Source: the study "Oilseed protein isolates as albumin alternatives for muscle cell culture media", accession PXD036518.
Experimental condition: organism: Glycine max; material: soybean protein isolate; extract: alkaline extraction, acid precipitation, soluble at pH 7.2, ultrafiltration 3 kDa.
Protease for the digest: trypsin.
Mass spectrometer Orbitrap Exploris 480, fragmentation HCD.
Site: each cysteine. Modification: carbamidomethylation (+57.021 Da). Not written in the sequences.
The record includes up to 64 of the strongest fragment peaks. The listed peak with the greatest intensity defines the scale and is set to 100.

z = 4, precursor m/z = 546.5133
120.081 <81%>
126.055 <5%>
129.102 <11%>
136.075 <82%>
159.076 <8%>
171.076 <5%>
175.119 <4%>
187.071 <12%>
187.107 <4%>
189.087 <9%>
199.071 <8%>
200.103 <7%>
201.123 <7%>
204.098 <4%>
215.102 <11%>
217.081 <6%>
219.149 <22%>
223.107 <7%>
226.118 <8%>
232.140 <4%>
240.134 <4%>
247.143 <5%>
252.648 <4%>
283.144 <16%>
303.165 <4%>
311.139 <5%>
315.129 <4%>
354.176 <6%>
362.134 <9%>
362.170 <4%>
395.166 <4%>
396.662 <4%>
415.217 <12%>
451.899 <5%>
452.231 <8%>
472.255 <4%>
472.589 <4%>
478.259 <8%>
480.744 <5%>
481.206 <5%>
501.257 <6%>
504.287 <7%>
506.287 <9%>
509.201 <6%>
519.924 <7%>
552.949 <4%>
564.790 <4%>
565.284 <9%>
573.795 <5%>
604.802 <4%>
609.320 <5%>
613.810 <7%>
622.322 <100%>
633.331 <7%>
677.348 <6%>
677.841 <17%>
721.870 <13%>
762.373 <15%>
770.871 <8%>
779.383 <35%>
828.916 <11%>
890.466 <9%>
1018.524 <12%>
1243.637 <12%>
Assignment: ESYFVDAQPQQKEEGSKGR (99%)
PTMs: none; Calculated mass: 2182.0291 Da; Precursor error: -2.3 ppm; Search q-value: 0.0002
Fragment annotation:
  120.081 immonium F
  136.075 immonium Y
  159.076 internal DA-28
  175.119 y(1)
  187.071 internal DA
  187.107 internal VD-28
  189.087 a(2)
  199.071 b(2)-18
  200.103 internal AQ
  215.102 internal VD
  217.081 b(2)
  219.149 internal FV-28
  226.118 internal QP
  232.140 y(2)
  247.143 internal FV
  252.648 y(5)(2+)
  283.144 internal YF-28
  311.139 internal YF
  315.129 internal DAQ
  354.176 internal QPQ
  362.134 b(3)-18
  362.170 internal FVD
  415.217 y(11)(3+)
  501.257 y(9)-17(2+)
  504.287 y(5)
  509.201 b(4)-18
  519.924 y(14)(3+)
  552.949 y(15)(3+)
  564.790 y(10)-18(2+)
  565.284 y(10)-17(2+)
  573.795 y(10)(2+)
  613.810 y(11)-17(2+)
  622.322 y(11)(2+)
  633.331 y(6)
  677.348 y(12)-18(2+)
  677.841 y(12)-17(2+)
  721.870 y(13)(2+)
  762.373 y(7)
  770.871 y(14)-17(2+)
  779.383 y(14)(2+)
  828.916 y(15)(2+)
  890.466 y(8)
  1018.524 y(9)
  1243.637 y(11)